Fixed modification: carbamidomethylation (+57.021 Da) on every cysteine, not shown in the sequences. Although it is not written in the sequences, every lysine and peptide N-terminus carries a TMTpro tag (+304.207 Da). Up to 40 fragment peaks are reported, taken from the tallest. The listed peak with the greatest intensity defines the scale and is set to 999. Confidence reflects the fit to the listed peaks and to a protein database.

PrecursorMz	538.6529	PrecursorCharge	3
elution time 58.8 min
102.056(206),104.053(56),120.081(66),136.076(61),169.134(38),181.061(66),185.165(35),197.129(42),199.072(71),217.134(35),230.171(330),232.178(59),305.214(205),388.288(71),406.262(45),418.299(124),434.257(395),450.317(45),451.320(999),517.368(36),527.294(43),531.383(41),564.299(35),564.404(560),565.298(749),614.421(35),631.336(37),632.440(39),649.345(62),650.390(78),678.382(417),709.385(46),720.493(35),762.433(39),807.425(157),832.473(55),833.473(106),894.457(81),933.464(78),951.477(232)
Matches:
1. EMIESGVIK	99%
Monoisotopic mass: 1612.9355 Da | Cleavages seen: 8 of 8 | Neutral mass: 1612.937 Da | Order taken from the database: none
Ions assigned: 102.056 (imm. E), 104.053 (imm. M), 305.214 (intact tag), 406.262 (a1), 434.257 (b1), 451.320 (y1), 564.404 (y2), 565.298 (b2), 650.390 (a3), 678.382 (b3), 720.493 (y4), 807.425 (b4), 894.457 (b5), 933.464 (b6-H2O), 951.477 (b6)

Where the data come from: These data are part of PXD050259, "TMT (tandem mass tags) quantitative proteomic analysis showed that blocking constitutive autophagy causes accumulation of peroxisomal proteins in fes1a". Species of origin: Arabidopsis thaliana. Nine-day-old seedlings were lysed in SDT buffer, digested with trypsin by FASP, and 100 µg peptides per sample were TMT-labelled. The pooled peptides were fractionated and analysed by LC-MS/MS on a Q Exactive HF. Conditions of this sample: material: seedlings; medium: MS solid medium. The proteins underwent trypsin digestion. The fragmentation method was HCD, and the measurements were made on Q Exactive HF.